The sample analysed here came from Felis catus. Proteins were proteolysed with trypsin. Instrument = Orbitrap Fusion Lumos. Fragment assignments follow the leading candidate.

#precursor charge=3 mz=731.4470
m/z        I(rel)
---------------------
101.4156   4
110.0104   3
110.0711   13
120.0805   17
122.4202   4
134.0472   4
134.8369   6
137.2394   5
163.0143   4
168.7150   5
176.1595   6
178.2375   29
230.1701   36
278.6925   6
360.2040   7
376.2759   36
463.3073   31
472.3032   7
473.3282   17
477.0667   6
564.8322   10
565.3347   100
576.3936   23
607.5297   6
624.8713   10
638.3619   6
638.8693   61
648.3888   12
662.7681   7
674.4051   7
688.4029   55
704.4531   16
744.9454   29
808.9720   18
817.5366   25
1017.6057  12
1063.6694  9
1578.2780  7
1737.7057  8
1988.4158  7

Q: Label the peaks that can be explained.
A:
y1 +K(tmt)	376.28
y2 +S	463.31
y3 +I	576.39
y4 +Q	704.45
y5 +L	817.54
y7 +FV	1063.67
b5^2+	472.30
b7^2+ +AD	565.33
b8^2+ +F	638.87
b9^2+ +V	688.40
b10^2+ +L	744.95
b11^2+ +Q	808.97
imm F	120.08
intact tag	230.17

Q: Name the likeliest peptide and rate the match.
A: (tmt)-AK(tmt)EVGADFVLQISK(tmt)
Confidence in the match: 0.99

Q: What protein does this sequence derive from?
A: Sorbitol dehydrogenase (SORD, A0ABI8A7R5), residues 212 to 225.

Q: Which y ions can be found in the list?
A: y1, y2, y3, y4, y5 and y7.

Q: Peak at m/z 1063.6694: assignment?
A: The ion y7 gives the peak at m/z 1063.6694; it corresponds to the last 7 residues (FVLQISK), charge 1+.